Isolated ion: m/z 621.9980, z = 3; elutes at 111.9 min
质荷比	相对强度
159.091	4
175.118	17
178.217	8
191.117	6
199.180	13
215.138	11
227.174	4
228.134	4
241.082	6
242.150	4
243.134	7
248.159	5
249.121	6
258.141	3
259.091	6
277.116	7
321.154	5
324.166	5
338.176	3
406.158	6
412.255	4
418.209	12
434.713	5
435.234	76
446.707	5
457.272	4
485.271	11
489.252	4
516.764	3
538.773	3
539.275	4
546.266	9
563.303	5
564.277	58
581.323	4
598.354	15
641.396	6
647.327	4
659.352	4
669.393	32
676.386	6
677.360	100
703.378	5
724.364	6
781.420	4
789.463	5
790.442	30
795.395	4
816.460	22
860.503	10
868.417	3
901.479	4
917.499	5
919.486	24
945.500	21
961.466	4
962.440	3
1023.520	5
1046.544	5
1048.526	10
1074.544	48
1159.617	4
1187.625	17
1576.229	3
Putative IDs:
1) KENIIAFEEIIEPYR | high
Monoisotopic mass: 1862.9778 Da | Precursor error: -3.0 ppm | Share of listed intensity explained: 82% | Cleavages seen: 11 of 14 | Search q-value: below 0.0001 | Organism: Homo sapiens | Precursor neutral mass: 1862.972 Da | Order not shown by the fragments: K1-E2, N3-I4, P13-Y14
Fragment matches:
175.118 y1
199.180 II-CO internal
215.138 EI-CO internal
227.174 II internal
228.134 NI internal
241.082 EE-H2O internal
243.134 EI internal
249.121 FE-CO internal
258.141 b2
259.091 EE internal
277.116 FE internal
321.154 y2-NH3
406.158 FEE internal
412.255 NIIA internal
418.209 y3-NH3
435.234 y3
457.272 a4
485.271 b4
546.266 y4-H2O
564.277 y4
581.323 b5-NH3
598.354 b5
641.396 a6
659.352 y5-H2O
669.393 b6
677.360 y5
790.442 y6
816.460 b7
901.479 y7-H2O
919.486 y7
945.500 b8
1046.544 a9
1048.526 y8
1074.544 b9
1187.625 b10

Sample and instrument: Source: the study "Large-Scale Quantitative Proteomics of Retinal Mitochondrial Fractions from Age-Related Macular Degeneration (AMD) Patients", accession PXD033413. The sample was sourced from Homo sapiens. Sample conditions: material: retinal pigment epithelium, organelle-enriched fraction; clinical group: no AMD (Minnesota Grading System stage 1). Cleaved with trypsin. The instrument in this experiment was Orbitrap Fusion Lumos.